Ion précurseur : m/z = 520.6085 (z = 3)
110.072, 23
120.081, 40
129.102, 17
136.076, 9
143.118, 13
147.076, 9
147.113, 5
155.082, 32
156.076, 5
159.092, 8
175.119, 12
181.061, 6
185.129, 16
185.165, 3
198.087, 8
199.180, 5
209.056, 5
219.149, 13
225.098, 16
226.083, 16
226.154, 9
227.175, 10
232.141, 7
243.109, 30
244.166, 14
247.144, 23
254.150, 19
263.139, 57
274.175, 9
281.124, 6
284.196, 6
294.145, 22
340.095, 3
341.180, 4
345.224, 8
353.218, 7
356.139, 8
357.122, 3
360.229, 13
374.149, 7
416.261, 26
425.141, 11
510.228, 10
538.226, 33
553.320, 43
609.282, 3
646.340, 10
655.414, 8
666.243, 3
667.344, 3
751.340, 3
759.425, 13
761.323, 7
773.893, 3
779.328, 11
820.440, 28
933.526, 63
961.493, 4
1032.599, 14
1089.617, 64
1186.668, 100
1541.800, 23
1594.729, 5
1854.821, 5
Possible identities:
1. (-17.03)-QNMPGVINGIHALGR, probability 0.99
Formula: C67H110N22O19S
Theoretical neutral mass: 1558.8038 Da
Mass error: -0.1 ppm
Matched intensity: 48%
From protein: Transgelin (NEMVEDRAFT_v1g161196, A7RPC0)
Protein positions: 115-129
Taxon: Nematostella vectensis
Residues whose order the peaks leave open: Q1-N2, P4-I10
Matched peaks:
ion	m/z
imm. H	110.07
internal PG	155.08
y1	175.12
internal AL	185.13
a2	198.09
b2-NH3	209.06
b2	226.08
y2	232.14
internal PGV	254.15
b3-NH3	340.10
y3	345.22
b3	357.12
y4	416.26
y5	553.32
y8-NH3	820.44
y9-NH3	933.53
y10-NH3	1032.60
y11-NH3	1089.62
y12-NH3	1186.67

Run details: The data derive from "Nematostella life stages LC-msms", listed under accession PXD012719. The specimen is from Nematostella vectensis. Proteins were cut into peptides with trypsin. Instrument: Q Exactive. Fragment m/z values are singly charged equivalents where a charge could be assigned, and as recorded otherwise.